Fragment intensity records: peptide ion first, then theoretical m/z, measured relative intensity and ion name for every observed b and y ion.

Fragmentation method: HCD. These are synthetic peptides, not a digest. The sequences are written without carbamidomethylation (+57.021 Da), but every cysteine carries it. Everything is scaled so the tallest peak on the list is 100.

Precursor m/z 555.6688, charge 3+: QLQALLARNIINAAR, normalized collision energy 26
175.119:2 (y1)
216.122:1 (y4^2)
242.150:12 (b2)
246.156:1 (y2)
272.664:2 (y5^2)
317.193:1 (y3)
370.208:3 (b3)
431.236:18 (y4)
441.246:1 (b4)
464.278:8 (y8^2)
499.796:34 (y9^2)
504.801:1 (b9^2)
544.320:26 (y5)
556.338:84 (y10^2)
561.343:1 (b10^2)
612.880:50 (y11^2)
648.399:78 (y12^2)
657.404:2 (y6)
712.428:100 (y13^2)
768.970:11 (y14^2)
771.447:3 (y7)

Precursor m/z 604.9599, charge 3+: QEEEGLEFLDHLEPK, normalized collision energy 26
147.113:4 (y1)
244.166:69 (y2)
258.108:10 (b2)
312.179:6 (y5^2)
369.693:4 (y6^2)
373.208:5 (y3)
387.151:2 (b3)
426.235:10 (y7^2)
486.292:5 (y4)
499.769:30 (y8^2)
564.290:46 (y9^2)
573.215:1 (b5)
620.832:14 (y10^2)
623.351:8 (y5)
649.343:100 (y11^2)
686.299:2 (b6)
713.864:40 (y12^2)
738.378:19 (y6)
778.386:37 (y13^2)
785.357:3 (b13^2)
815.342:3 (b7)
833.883:4 (b14^2)
842.907:8 (y14^2)
851.462:13 (y7)
998.531:12 (y8)
1127.573:5 (y9)

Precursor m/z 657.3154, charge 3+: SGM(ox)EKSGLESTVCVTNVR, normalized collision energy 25
175.119:6 (y1)
274.187:2 (y2)
374.692:14 (y6^2)
388.230:5 (y3)
403.689:3 (b8^2)
421.139:2 (b4)
424.226:7 (y7^2)
468.211:14 (b9^2)
474.750:2 (y8^2)
489.278:29 (y4)
511.727:5 (b10^2)
518.266:3 (y9^2)
549.234:3 (b5)
562.250:4 (b11^2)
588.346:25 (y5)
611.785:3 (b12^2)
691.800:2 (b13^2)
748.377:100 (y6)
791.858:2 (b15^2)
806.371:8 (b8)
847.445:22 (y7)
898.414:4 (b17^2)
935.414:12 (b9)
948.493:6 (y8)
1022.446:3 (b10)
1035.525:5 (y9)
1123.494:8 (b11)
1222.562:8 (b12)

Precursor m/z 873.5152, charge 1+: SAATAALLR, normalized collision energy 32
159.076:6 (b2)
175.119:100 (y1)
230.114:9 (b3)
288.203:13 (y2)
331.161:17 (b4)
401.287:10 (y3)
402.198:32 (b5)
472.324:10 (y4)
473.235:73 (b6)
543.361:11 (y5)
586.320:33 (b7)
644.409:5 (y6)
699.404:8 (b8)
715.446:5 (y7)

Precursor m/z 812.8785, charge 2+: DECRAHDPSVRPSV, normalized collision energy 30
205.118:1 (y2)
245.077:1 (b2)
302.171:3 (y3)
405.107:1 (b3)
442.669:1 (b7^2)
458.272:1 (y4)
534.712:1 (b9^2)
557.341:1 (y5)
561.209:2 (b4)
610.828:1 (y11^2)
632.246:1 (b5)
662.297:9 (b11^2)
690.844:14 (y12^2)
741.425:100 (y7)
754.339:1 (b13^2)
755.365:19 (y13^2)
769.305:6 (b6)
856.452:2 (y8)
884.332:80 (b7)
993.511:1 (y9)
1064.548:2 (y10)
1167.485:1 (b10)

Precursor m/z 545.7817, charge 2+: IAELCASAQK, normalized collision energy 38
147.113:93 (y1)
185.128:100 (b2)
275.171:32 (y2)
314.171:41 (b3)
346.208:39 (y3)
433.241:49 (y4)
504.278:53 (y5)
664.308:68 (y6)
777.392:42 (y7)
906.435:57 (y8)
977.472:47 (y9)

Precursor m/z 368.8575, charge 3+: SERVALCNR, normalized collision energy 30
175.119:100 (y1)
225.100:3 (y3^2)
289.162:47 (y2)
373.183:26 (b3)
444.745:18 (y7^2)
449.193:83 (y3)
472.251:24 (b4)
509.267:25 (y8^2)
543.289:65 (b5)
562.277:32 (y4)
633.314:7 (y5)
656.373:4 (b6)
732.382:3 (y6)

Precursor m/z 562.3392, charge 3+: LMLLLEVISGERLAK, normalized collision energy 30
147.113:10 (y1)
244.171:1 (y4^2)
245.132:66 (b2)
331.234:2 (y3)
358.216:23 (b3)
380.719:3 (y7^2)
437.261:4 (y8^2)
471.300:4 (b4)
486.795:8 (y9^2)
551.317:19 (y10^2)
607.859:51 (y11^2)
616.378:1 (y5)
664.401:48 (y12^2)
673.399:14 (y6)
713.427:3 (b6)
720.943:100 (y13^2)
760.431:35 (y7)
786.463:26 (y14^2)
873.515:24 (y8)
972.584:15 (y9)
1101.626:11 (y10)
1214.710:6 (y11)
1327.794:1 (y12)

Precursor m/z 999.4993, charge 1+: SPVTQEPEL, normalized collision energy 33
185.092:42 (b2)
261.145:11 (y2)
284.160:50 (b3)
358.197:100 (y3)
385.208:57 (b4)
487.240:12 (y4)
513.267:47 (b5)
642.309:70 (b6)

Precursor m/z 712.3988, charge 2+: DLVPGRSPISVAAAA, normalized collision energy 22
161.092:8 (y2)
229.118:37 (b2)
232.129:5 (y3)
303.166:11 (y4)
328.187:28 (b3)
425.239:1 (b4)
489.267:2 (y6)
511.785:1 (b10^2)
548.809:100 (y12^2)
561.319:11 (b11^2)
596.838:11 (b12^2)
598.343:9 (y13^2)
632.356:24 (b13^2)
638.362:1 (b6)
667.875:20 (b14^2)
699.404:2 (y8)
725.394:2 (b7)
786.436:1 (y9)
935.531:3 (b9)
999.558:1 (y11)
1022.563:2 (b10)
1096.611:45 (y12)
1121.631:17 (b11)
1192.668:5 (b12)
1195.679:1 (y13)
1263.706:2 (b13)